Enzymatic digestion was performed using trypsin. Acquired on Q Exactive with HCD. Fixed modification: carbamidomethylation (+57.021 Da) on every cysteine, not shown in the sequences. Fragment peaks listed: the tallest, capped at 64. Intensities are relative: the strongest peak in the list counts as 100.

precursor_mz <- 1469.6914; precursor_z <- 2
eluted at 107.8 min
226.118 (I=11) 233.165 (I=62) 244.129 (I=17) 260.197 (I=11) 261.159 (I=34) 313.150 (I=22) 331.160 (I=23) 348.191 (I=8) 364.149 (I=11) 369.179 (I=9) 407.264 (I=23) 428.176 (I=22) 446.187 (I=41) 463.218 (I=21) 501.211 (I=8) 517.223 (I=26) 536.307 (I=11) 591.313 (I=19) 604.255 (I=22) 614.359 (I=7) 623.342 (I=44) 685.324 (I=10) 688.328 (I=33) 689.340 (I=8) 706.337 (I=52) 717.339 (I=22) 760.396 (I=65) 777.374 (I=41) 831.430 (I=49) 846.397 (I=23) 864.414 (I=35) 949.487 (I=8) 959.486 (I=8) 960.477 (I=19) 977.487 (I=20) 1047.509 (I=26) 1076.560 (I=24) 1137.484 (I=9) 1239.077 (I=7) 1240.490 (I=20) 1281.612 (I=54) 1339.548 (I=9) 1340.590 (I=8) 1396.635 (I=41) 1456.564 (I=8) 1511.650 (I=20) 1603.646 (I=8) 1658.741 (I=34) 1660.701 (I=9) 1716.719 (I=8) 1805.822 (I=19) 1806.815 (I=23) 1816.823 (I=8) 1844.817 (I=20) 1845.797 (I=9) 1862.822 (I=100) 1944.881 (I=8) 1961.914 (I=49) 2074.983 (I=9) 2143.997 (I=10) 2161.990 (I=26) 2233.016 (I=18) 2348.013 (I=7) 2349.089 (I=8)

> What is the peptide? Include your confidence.
FISDKDASIVGFFDDSFSEAHSEFLK, probability 99%

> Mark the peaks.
{"233.17": "a2", "244.13": "internal DK", "260.20": "y2", "261.16": "b2", "313.15": "internal SDK-18", "331.16": "internal SDK", "348.19": "b3", "364.15": "internal FSE", "407.26": "y3", "446.19": "internal SDKD", "463.22": "b4", "501.21": "internal HSEF", "536.31": "y4", "591.31": "b5", "623.34": "y5", "688.33": "b6-18", "706.34": "b6", "760.40": "y6", "777.37": "b7", "831.43": "y7", "846.40": "b8-18", "864.41": "b8", "959.49": "b9-18", "960.48": "y8", "977.49": "b9", "1047.51": "y9", "1076.56": "b10", "1281.61": "y11", "1396.64": "y12", "1511.65": "y13", "1658.74": "y14", "1805.82": "y15", "1806.82": "y15+i", "1844.82": "y16-18", "1845.80": "y16-17", "1862.82": "y16", "1944.88": "y17-17", "1961.91": "y17", "2074.98": "y18", "2144.00": "y19-18", "2161.99": "y19", "2233.02": "y20"}

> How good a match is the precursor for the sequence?
Using the theoretical m/z of 1469.6927, one obtains an error of -0.9 ppm.